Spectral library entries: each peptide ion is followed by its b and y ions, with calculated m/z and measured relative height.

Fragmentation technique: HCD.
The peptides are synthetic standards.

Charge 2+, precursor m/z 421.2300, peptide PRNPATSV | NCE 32
{118.0863, 53.0} "y1"
{205.1183, 100.0} "y2"
{233.1321, 31.0} "b4²⁺"
{254.1611, 26.0} "b2"
{268.6506, 33.0} "b5²⁺"
{306.1660, 8.0} "y3"
{319.1745, 8.0} "b6²⁺"
{362.6905, 6.0} "b7²⁺"
{368.2041, 66.0} "b3"
{465.2568, 5.0} "b4"
{474.2558, 2.0} "y5"
{536.2939, 96.0} "b5"
{637.3416, 58.0} "b6"
{724.3737, 29.0} "b7"
{744.3999, 5.0} "y7"

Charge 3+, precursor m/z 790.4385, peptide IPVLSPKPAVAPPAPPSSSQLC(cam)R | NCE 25
{211.1441, 2.0} "b2"
{310.2125, 4.0} "b3"
{423.2966, 3.0} "b4"
{510.3286, 3.0} "b5"
{516.2505, 55.0} "y9²⁺"
{537.3395, 5.0} "b11²⁺"
{585.8659, 15.0} "b12²⁺"
{600.2955, 2.0} "y11²⁺"
{634.3923, 4.0} "b13²⁺"
{648.8219, 100.0} "y12²⁺"
{669.9108, 22.0} "b14²⁺"
{684.3405, 7.0} "y13²⁺"
{718.4372, 2.0} "b15²⁺"
{817.9196, 2.0} "y16²⁺"
{930.4935, 3.0} "y18²⁺"
{934.4411, 7.0} "y8"
{974.0095, 4.0} "y19²⁺"
{1002.6346, 5.0} "b10"
{1030.5515, 3.0} "y20²⁺"
{1031.4939, 29.0} "y9"
{1073.6718, 39.0} "b11"
{1080.0857, 3.0} "y21²⁺"
{1102.5310, 3.0} "y10"
{1199.5837, 15.0} "y11"
{1296.6365, 5.0} "y12"
{1338.8143, 13.0} "b14"

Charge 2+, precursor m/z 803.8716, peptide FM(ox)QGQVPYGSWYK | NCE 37
{147.1128, 14.0} "y1"
{295.1111, 35.0} "b2"
{310.1761, 31.0} "y2"
{423.1697, 9.0} "b3"
{450.7162, 2.0} "y7²⁺"
{480.1911, 7.0} "b4"
{496.2554, 24.0} "y3"
{583.2875, 16.0} "y4"
{608.2497, 6.0} "b5"
{640.3090, 31.0} "y5"
{707.3181, 3.0} "b6"
{803.3723, 13.0} "y6"
{804.3709, 6.0} "b7"
{900.4250, 100.0} "y7"
{999.4935, 13.0} "y8"
{1184.5735, 7.0} "y10"
{1312.6321, 2.0} "y11"

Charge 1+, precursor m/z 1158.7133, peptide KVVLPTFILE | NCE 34
{228.1707, 4.0} "b2"
{261.1445, 10.0} "y2"
{327.2391, 19.0} "b3"
{440.3231, 71.0} "b4"
{521.2970, 7.0} "y4"
{537.3759, 7.0} "b5"
{638.4236, 16.0} "b6"
{719.3974, 100.0} "y6"
{785.4920, 64.0} "b7"
{832.4815, 25.0} "y7"
{898.5760, 80.0} "b8"
{1011.6601, 34.0} "b9"

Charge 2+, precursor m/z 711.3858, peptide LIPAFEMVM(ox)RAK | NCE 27
{147.1128, 1.0} "y1"
{227.1754, 4.0} "b2"
{514.2568, 2.0} "y8²⁺"
{549.7754, 1.0} "y9²⁺"
{598.3018, 100.0} "y10²⁺"
{654.8438, 2.0} "y11²⁺"
{751.3953, 2.0} "y6"
{880.4379, 3.0} "y7"
{1027.5063, 3.0} "y8"
{1098.5435, 1.0} "y9"
{1195.5962, 12.0} "y10"

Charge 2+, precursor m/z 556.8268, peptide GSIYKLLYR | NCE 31
{145.0608, 4.0} "b2"
{175.1190, 14.0} "y1"
{258.1448, 23.0} "b3"
{338.1823, 15.0} "y2"
{346.7263, 11.0} "y5²⁺"
{421.2082, 6.0} "b4"
{428.2580, 33.0} "y6²⁺"
{451.2664, 34.0} "y3"
{484.8000, 17.0} "y7²⁺"
{528.3160, 12.0} "y8²⁺"
{549.3031, 2.0} "b5"
{564.3504, 100.0} "y4"
{662.3872, 9.0} "b6"
{692.4454, 78.0} "y5"
{775.4713, 4.0} "b7"
{855.5087, 83.0} "y6"
{938.5346, 2.0} "b8"
{968.5928, 6.0} "y7"

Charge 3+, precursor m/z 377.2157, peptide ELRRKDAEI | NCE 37
{132.1019, 23.0} "y1"
{243.1339, 4.0} "b2"
{278.1717, 4.0} "b4²⁺"
{342.2192, 11.0} "b5²⁺"
{399.2350, 5.0} "b3"
{399.7327, 100.0} "b6²⁺"
{435.2512, 15.0} "b7²⁺"
{444.2565, 8.0} "y7²⁺"
{499.7725, 13.0} "b8²⁺"
{555.3362, 4.0} "b4"

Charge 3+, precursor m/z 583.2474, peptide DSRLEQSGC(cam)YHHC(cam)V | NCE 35
{118.0863, 8.0} "y1"
{203.0663, 24.0} "b2"
{276.6210, 6.0} "y4²⁺"
{278.1169, 40.0} "y2"
{301.1506, 10.0} "b5²⁺"
{358.1527, 11.0} "y5²⁺"
{359.1674, 20.0} "b3"
{365.1799, 11.0} "b6²⁺"
{408.6960, 10.0} "b7²⁺"
{415.1758, 62.0} "y3"
{437.2067, 7.0} "b8²⁺"
{438.1680, 20.0} "y6²⁺"
{466.6787, 14.0} "y7²⁺"
{472.2514, 18.0} "b4"
{510.1947, 11.0} "y8²⁺"
{552.2347, 33.0} "y4"
{601.2940, 100.0} "b5"
{667.2831, 13.0} "b11²⁺"
{715.2980, 30.0} "y5"
{729.3526, 48.0} "b6"
{735.8126, 21.0} "b12²⁺"
{815.8279, 7.0} "b13²⁺"
{816.8539, 5.0} "y13²⁺"
{873.4061, 25.0} "b8"
{875.3287, 18.0} "y6"
{932.3502, 28.0} "y7"
{1019.3822, 23.0} "y8"
{1033.4368, 10.0} "b9"
{1196.5001, 10.0} "b10"
{1333.5590, 11.0} "b11"

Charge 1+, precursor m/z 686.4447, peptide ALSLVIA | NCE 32
{185.1284, 16.0} "b2"
{203.1390, 11.0} "y2"
{272.1605, 40.0} "b3"
{302.2074, 8.0} "y3"
{385.2445, 76.0} "b4"
{484.3130, 100.0} "b5"
{597.3970, 11.0} "b6"

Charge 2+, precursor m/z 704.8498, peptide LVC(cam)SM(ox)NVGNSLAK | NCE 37
{147.1128, 22.0} "y1"
{213.1598, 32.0} "b2"
{218.1499, 33.0} "y2"
{331.2340, 9.0} "y3"
{373.1904, 13.0} "b3"
{418.2660, 22.0} "y4"
{460.2224, 1.0} "b4"
{532.3090, 13.0} "y5"
{589.3304, 100.0} "y6"
{598.7736, 5.0} "y11²⁺"
{607.2578, 1.0} "b5"
{688.3988, 31.0} "y7"
{802.4418, 33.0} "y8"
{949.4772, 13.0} "y9"
{1036.5092, 21.0} "y10"
{1196.5398, 15.0} "y11"

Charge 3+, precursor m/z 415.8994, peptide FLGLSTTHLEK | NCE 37
{147.1128, 53.6} "y1"
{261.1598, 23.7} "b2"
{263.6528, 7.2} "y4²⁺"
{276.1554, 30.9} "y2"
{314.1767, 8.2} "y5²⁺"
{318.1812, 11.3} "b3"
{364.7005, 7.2} "y6²⁺"
{389.2395, 61.9} "y3"
{408.2165, 10.3} "y7²⁺"
{464.7585, 2.1} "y8²⁺"
{493.2693, 2.1} "y9²⁺"
{526.2984, 64.9} "y4"
{627.3461, 48.5} "y5"
{728.3937, 33.0} "y6"
{815.4258, 100.0} "y7"
{857.4516, 2.1} "b8"
{928.5098, 4.1} "y8"
{985.5313, 11.3} "y9"

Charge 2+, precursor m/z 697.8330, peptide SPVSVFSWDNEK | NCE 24
{147.1128, 8.0} "y1"
{185.0921, 36.0} "b2"
{276.1554, 3.0} "y2"
{284.1605, 50.0} "b3"
{371.1925, 28.0} "b4"
{390.1983, 11.0} "y3"
{470.2609, 19.0} "b5"
{505.2253, 12.0} "y4"
{512.7404, 1.0} "y8²⁺"
{605.7906, 5.0} "y10²⁺"
{617.3293, 13.0} "b6"
{654.3170, 26.0} "y11²⁺"
{691.3046, 19.0} "y5"
{704.3614, 4.0} "b7"
{778.3366, 47.0} "y6"
{890.4407, 2.0} "b8"
{925.4050, 100.0} "y7"
{1005.4677, 3.0} "b9"
{1024.4734, 29.0} "y8"
{1111.5055, 77.0} "y9"
{1210.5739, 19.0} "y10"